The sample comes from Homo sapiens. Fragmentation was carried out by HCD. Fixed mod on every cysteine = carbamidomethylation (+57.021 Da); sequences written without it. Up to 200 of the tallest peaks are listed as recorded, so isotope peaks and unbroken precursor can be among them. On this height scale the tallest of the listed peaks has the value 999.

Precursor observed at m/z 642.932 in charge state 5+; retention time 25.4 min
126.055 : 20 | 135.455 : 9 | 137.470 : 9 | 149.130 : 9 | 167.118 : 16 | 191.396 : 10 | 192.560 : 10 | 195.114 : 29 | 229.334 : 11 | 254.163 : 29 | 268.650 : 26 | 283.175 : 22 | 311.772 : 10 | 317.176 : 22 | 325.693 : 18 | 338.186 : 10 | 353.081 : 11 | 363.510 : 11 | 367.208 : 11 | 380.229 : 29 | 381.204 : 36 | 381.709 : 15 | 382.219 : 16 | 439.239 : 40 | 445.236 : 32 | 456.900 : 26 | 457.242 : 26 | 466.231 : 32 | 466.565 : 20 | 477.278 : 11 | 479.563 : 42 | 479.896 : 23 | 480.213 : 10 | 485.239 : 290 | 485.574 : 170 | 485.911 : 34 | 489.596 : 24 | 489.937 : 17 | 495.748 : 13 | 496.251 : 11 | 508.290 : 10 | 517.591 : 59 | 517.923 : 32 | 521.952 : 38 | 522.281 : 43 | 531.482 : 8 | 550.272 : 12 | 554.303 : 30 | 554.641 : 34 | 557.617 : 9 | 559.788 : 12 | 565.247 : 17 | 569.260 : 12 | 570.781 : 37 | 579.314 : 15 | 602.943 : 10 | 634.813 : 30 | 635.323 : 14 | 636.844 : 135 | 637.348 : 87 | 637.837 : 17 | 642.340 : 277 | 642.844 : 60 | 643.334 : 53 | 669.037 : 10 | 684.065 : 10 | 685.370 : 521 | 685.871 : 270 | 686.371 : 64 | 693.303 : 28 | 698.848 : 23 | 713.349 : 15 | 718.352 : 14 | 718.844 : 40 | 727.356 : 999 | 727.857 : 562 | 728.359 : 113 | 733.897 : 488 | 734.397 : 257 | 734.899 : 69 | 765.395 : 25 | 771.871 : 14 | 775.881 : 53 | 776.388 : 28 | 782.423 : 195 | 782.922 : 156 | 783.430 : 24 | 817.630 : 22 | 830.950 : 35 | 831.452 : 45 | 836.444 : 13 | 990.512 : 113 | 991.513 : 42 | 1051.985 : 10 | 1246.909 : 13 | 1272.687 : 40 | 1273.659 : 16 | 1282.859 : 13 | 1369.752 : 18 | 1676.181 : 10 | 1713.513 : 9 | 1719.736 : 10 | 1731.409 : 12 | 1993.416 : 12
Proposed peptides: {"RPQGPPQQGGHQQGPPPPPPGKPQGPPPQGGR": 0.99}
Formula: C140H216N48O40
Theoretical neutral mass: 3209.6343 Da
Protein: Salivary acidic proline-rich phosphoprotein 1/2 (PRH1, P02810)
Position in protein: 124-155
Organism: Homo sapiens
Order taken from the database: R1-P2, G9-H11, P20-K22, P23-Q24, G25-R32
Fragment assignments: 765.395 -> y8; 990.512 -> y10; 1272.687 -> y13; 636.844 -> y13(2+); 685.370 -> y14(2+); 733.897 -> y15(2+); 489.596 -> y15(3+); 782.423 -> y16(2+); 521.952 -> y16(3+); 830.950 -> y17(2+); 554.303 -> y17(3+); 254.163 -> b2; 382.219 -> b3; 439.239 -> b4; 268.650 -> b5(2+); 317.176 -> b6(2+); 381.204 -> b7(2+); 445.236 -> b8(2+); 570.781 -> b11(2+); 634.813 -> b12(2+); 698.848 -> b13(2+); 466.231 -> b13(3+); 727.356 -> b14(2+); 485.239 -> b14(3+); 775.881 -> b15(2+); 517.591 -> b15(3+); 718.352 -> b14-H2O(2+); 718.844 -> b14-NH3(2+); 167.118 -> int PP-CO; 195.114 -> int PP; 283.175 -> int PGK; 380.229 -> int PPGK; 477.278 -> int PPPGK; 508.290 -> int PGKPQ; 381.709 -> b7(2+) 13C; 466.565 -> b13(3+) 13C; 485.574 -> b14(3+) 13C; 485.911 -> b14(3+) 13C2; 517.923 -> b15(3+) 13C; 554.641 -> y17(3+) 13C; 637.348 -> y13(2+) 13C; 685.871 -> y14(2+) 13C; 686.371 -> y14(2+) 13C2; 727.857 -> b14(2+) 13C; 728.359 -> b14(2+) 13C2; 734.397 -> y15(2+) 13C; 734.899 -> y15(2+) 13C2; 776.388 -> b15(2+) 13C; 782.922 -> y16(2+) 13C; 783.430 -> y16(2+) 13C2; 831.452 -> y17(2+) 13C; 991.513 -> y10 13C